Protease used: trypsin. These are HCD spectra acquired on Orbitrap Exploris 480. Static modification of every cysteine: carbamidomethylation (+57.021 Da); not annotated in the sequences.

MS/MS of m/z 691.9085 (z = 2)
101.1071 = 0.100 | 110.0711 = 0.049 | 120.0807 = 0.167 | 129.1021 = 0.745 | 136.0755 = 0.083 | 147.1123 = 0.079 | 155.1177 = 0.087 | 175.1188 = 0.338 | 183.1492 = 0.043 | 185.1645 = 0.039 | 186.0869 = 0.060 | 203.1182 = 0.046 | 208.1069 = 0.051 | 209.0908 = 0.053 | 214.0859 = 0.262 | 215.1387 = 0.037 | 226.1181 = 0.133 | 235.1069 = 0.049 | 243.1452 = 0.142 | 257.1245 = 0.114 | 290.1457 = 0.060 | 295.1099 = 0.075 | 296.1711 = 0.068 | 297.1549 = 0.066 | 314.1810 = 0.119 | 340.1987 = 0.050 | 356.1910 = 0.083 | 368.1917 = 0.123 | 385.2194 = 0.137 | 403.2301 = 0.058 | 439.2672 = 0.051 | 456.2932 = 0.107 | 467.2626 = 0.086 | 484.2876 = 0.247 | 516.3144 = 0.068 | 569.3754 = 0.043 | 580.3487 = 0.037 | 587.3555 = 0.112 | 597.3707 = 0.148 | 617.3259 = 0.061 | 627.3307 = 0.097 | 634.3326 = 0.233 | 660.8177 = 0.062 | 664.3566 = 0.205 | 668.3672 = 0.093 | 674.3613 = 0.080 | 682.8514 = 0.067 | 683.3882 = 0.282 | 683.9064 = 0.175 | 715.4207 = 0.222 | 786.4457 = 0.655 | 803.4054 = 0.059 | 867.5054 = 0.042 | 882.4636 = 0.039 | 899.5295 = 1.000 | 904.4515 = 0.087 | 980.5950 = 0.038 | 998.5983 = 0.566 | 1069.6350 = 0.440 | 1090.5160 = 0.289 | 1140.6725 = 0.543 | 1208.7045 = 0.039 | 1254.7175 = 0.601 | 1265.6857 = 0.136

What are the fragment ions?
y1 = 175.1188, y2 = 290.1457, y3 = 403.2301, y4 = 516.3144, y5 = 587.3555, y7 = 786.4457, y8 = 899.5295, y9 = 998.5983, y10 = 1069.6350, y11 = 1140.6725, y12 = 1254.7175, b2 = 243.1452, b3 = 314.1810, b4 = 385.2194, b5 = 484.2876, b6 = 597.3707, b9 = 867.5054, b10 = 980.5950, b12 = 1208.7045, b2-NH3 = 226.1181, b3-H2O = 296.1711, b3-NH3 = 297.1549, b4-NH3 = 368.1917, b5-NH3 = 467.2626, b6-NH3 = 580.3487, a1 = 101.1071, a5 = 456.2932, a6 = 569.3754, internal-NA = 186.0869, internal-NAA = 257.1245, internal-NAAV = 356.1910

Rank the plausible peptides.
- KNAAVLAQALIDR (confident)
Likely interfering peptide: FM[+15.9949]GETWDQVQK/2 at m/z 692.81, with y1 = 147.1123, b2 = 295.1099, y5 = 617.3259, y6 = 803.4054, y7 = 904.4515, y9 = 1090.5160